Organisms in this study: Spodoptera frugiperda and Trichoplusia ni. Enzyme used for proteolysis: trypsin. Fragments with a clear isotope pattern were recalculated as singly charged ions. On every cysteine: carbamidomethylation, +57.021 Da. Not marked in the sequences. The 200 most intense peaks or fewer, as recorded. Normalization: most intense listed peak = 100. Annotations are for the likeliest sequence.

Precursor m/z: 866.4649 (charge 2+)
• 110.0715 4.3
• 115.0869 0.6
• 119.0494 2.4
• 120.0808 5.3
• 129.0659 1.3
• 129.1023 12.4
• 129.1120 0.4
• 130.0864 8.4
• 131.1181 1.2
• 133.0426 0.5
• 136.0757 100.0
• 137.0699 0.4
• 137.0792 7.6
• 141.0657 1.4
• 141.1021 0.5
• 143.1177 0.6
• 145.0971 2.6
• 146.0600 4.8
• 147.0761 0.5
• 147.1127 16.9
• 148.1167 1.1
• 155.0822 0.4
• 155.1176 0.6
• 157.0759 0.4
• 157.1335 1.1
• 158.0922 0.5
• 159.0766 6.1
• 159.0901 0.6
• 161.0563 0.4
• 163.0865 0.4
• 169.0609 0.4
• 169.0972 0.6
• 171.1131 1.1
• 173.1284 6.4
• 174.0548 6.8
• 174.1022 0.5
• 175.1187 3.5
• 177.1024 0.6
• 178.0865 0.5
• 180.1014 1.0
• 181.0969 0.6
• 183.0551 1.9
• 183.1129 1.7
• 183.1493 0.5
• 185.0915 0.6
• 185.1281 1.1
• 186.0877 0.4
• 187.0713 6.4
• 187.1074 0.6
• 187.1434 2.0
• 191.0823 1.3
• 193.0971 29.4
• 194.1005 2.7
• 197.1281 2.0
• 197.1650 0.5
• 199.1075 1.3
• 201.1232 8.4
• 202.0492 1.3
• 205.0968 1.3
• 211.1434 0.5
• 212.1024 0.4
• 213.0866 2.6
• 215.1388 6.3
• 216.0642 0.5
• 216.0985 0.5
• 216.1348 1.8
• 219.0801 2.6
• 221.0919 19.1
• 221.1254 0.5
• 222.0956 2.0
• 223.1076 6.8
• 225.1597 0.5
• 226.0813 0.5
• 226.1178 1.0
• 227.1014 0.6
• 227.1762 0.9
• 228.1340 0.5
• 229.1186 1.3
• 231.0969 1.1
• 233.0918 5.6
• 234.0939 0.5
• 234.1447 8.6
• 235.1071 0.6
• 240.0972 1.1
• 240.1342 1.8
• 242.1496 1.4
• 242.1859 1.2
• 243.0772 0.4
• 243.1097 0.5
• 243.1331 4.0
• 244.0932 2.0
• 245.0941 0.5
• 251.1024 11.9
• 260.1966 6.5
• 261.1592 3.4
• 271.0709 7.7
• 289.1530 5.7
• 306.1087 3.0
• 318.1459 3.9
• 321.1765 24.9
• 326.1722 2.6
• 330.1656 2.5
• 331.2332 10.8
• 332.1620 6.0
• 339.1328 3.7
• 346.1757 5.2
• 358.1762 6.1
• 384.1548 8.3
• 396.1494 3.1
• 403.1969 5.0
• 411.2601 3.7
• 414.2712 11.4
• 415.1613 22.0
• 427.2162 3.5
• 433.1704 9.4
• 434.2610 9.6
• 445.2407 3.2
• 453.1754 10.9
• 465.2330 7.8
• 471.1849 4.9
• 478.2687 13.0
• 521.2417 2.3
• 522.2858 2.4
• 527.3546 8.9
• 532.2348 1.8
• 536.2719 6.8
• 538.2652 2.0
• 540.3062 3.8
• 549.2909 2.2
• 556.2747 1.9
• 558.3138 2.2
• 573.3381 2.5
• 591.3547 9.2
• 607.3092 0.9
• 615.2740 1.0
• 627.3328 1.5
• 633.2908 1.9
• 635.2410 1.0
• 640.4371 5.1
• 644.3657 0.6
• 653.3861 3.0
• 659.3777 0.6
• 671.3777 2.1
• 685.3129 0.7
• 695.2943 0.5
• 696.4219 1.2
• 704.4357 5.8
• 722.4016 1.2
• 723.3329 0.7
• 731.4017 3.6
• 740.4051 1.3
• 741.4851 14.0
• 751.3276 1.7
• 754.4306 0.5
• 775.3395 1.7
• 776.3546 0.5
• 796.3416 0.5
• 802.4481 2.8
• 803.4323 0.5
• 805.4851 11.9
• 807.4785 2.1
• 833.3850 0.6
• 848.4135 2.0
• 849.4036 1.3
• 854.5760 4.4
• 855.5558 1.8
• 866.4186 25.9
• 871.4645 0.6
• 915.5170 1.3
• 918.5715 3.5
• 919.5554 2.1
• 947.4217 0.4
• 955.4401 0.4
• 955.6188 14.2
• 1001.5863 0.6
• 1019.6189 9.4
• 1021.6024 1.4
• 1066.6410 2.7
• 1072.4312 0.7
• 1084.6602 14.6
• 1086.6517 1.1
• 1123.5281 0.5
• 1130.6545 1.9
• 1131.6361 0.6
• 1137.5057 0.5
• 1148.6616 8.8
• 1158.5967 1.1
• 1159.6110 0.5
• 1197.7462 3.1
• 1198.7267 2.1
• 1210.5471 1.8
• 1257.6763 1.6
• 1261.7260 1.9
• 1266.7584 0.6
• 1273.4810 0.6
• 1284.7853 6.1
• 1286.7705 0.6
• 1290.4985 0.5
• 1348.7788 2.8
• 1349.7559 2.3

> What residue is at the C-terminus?
K, that is, lysine.

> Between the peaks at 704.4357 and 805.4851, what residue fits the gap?
The gap amounts to 101.0494; the matching residue is threonine (T) at residue mass 101.0477.

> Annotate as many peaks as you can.
y1	147.1127
y2	260.1966
y3	331.2332
y4	478.2687
y5	591.3547
y6	704.4357
y7	805.4851
y8	918.5715
y9	1019.6189
y10	1148.6616
y12	1348.7788
b2	221.0919
b3	384.1548
b4	471.1849
y1-H2O	129.1023
y1-NH3	130.0864
y2-H2O	242.1859
y4-CH4SO	414.2712
y5-CH4SO	527.3546
y6-CH4SO	640.4371
y7-CH4SO	741.4851
y8-CH4SO	854.5760
y9-CH4SO	955.6188
y10-CH4SO	1084.6602
y10-H2O	1130.6545
y10-NH3	1131.6361
y11-CH4SO	1197.7462
b4-H2O	453.1754
b7-H2O	796.3416
a2	193.0971
int AL-CO	157.1335
int SL-CO	173.1284
int SL-H2O	183.1129
int AL	185.1281
int TL-CO	187.1434
int TL-H2O	197.1281
int SL	201.1232
int ET-H2O	213.0866
int TL	215.1388
int M[+15.9949]A	219.0801
int YS-CO	223.1076
int LL	227.1762
int ET	231.0969
int YS-H2O	233.0918
int LE	243.1331
int YS	251.1024
int SLE	330.1656
int LM[+15.9949]A	332.1620
Y immonium	136.0757
Y immonium M+1	137.0792
y1 M+1	148.1167
a2 M+1	194.1005
b2 M+1	222.0956
int YS-H2O M+1	234.0939

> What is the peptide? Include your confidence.
- GYYSLETLTLLM[+15.9949]ALK (99%)

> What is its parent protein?
Serine/threonine-protein phosphatase (LOC118262339, A0A2H1X0P5, Spodoptera frugiperda), residues 84 to 98.

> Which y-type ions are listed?
y1, y2, y3, y4, y5, y6, y7, y8, y9, y10 and y12.